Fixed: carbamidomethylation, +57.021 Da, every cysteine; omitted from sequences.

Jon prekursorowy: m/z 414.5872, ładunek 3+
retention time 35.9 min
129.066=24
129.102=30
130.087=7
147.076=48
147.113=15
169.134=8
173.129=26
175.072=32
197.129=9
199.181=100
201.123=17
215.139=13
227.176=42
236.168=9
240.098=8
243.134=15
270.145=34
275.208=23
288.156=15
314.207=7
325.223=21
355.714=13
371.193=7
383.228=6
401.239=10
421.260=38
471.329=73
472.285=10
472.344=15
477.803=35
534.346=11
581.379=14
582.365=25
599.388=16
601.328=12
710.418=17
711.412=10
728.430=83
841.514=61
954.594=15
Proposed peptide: SSLLIEQPVKK
ID confidence: 99%
Precursor error: +0.5 ppm
Explained peaks: 129.102 y1-H2O | 130.087 y1-NH3 | 147.076 a2 | 147.113 y1 | 169.134 PV-CO internal | 173.129 SL-CO internal | 175.072 b2 | 197.129 PV internal | 199.181 LL-CO internal | 201.123 SL internal | 215.139 IE-CO internal | 227.176 LL internal | 236.168 y4++ | 243.134 IE internal | 270.145 b3-H2O | 275.208 y2 | 288.156 b3 | 314.207 SLL internal | 325.223 PVK internal | 355.714 y6-H2O++ | 371.193 IEQ internal | 383.228 b4-H2O | 401.239 b4 | 421.260 y7++ | 471.329 y4 | 477.803 y8++ | 534.346 y9++ | 582.365 y5-NH3 | 599.388 y5 | 710.418 y6-H2O | 728.430 y6 | 841.514 y7 | 954.594 y8

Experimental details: Sample origin: Homo sapiens. Peptides were generated by digestion with trypsin. The fragments were produced by HCD.